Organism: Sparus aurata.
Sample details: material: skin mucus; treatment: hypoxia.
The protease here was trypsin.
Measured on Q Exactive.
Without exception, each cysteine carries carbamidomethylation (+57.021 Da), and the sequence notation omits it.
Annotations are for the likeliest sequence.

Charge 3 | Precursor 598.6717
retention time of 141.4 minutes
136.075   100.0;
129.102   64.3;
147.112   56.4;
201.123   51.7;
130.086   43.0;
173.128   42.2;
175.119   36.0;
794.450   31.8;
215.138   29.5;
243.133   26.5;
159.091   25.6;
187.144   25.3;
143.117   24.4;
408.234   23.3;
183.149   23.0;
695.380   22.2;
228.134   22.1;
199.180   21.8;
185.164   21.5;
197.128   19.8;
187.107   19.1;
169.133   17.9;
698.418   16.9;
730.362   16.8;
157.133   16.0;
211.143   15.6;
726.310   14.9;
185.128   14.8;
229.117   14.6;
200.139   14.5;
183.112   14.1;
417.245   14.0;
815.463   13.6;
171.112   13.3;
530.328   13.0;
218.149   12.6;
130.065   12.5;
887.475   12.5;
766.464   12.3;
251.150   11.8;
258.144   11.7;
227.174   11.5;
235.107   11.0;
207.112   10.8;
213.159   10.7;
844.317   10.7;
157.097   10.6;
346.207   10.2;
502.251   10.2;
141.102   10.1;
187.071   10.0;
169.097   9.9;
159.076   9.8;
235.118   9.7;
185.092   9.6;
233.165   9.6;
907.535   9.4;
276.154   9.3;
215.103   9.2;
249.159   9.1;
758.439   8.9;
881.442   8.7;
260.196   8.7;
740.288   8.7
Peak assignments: 147.112 (y(1)+ +K); 346.207 (y(3)+ +AQ); 417.245 (y(4)+ +A); 530.328 (y(5)+ +L); 758.439 (y(7)+ +EV); 887.475 (y(8)+ +E); 171.112 (b(2)+ +GL); 695.380 (b(7)+); 794.450 (b(8)+ +V); 907.535 (b(9)+ +L); 129.102 (y(1)-H2O+); 130.086 (y(1)-NH3+); 258.144 (y(2)-NH3+); 143.117 (a(2)+)
First choice: GLERPAAVLEEVLAAQK (prob. 0.90)
Formula: C79H136N22O25; Theoretical neutral mass: 1793.0047 Da; Error: -6.4 ppm; Matched intensity: 27%; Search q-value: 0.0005; Source protein: Mirror-image polydactyly 1 (mipol1, A0A671WH26); Location: 126-142; Organism: Sparus aurata; Precursor neutral mass: 1792.993 Da; Residues the ladder does not order: G1-L2, E3-A7, E11-V12, A15-Q16